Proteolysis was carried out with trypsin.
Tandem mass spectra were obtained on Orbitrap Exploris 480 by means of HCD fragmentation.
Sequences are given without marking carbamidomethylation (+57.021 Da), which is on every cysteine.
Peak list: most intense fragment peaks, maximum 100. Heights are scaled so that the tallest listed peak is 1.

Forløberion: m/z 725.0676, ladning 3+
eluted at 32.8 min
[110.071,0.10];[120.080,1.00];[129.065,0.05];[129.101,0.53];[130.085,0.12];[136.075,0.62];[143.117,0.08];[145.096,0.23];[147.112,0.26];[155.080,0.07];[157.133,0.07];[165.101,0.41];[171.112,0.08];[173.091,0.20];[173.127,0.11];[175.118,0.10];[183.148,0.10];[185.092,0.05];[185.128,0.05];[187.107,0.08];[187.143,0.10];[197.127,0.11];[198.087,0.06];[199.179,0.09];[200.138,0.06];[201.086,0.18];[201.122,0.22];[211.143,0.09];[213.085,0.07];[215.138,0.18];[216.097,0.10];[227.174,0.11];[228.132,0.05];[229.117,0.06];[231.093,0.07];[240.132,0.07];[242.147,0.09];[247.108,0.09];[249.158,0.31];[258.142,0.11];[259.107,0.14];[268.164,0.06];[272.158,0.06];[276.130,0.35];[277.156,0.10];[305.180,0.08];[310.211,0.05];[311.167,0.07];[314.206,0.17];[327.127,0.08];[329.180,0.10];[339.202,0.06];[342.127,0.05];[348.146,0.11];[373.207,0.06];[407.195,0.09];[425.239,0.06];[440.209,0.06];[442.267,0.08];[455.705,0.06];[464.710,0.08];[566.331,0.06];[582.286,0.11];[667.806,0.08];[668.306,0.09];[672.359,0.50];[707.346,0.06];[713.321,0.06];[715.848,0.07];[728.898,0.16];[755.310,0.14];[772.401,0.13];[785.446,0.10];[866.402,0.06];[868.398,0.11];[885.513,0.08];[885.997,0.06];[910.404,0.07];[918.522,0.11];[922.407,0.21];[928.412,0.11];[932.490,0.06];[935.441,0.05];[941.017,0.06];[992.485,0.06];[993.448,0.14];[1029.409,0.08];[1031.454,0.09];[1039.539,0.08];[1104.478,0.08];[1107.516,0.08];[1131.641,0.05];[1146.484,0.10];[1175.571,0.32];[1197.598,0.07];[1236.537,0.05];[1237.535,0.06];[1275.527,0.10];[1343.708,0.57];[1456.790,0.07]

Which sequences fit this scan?
FQQSILLPDNVEKDKISAK
Probability: 0.99

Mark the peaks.
immonium F at 120.08 | y_1-H2O at 129.10 | y_1-NH3 at 130.09 | y_1 at 147.11 | y_2-H2O at 200.14 | y_2-NH3 at 201.12 | b_2-NH3 at 259.11 | int(ISA) at 272.16 | b_2 at 276.13 | y_3 at 305.18 | int(QSI-H2O) at 311.17 | int(SIL) at 314.21 | int(PDN) at 327.13 | int(QSI) at 329.18 | int(LPDN) at 440.21 | int(QSIL) at 442.27 | y_12 2+ at 672.36 | y_13 2+ at 728.90 | y_14 2+ at 785.45 | y_16 2+ at 885.51 | y_8 at 918.52 | y_17-NH3 2+ at 941.02 | y_10 at 1131.64 | y_12 at 1343.71 | y_13 at 1456.79

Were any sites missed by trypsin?
Yes: after K13 and K15 (2 in all).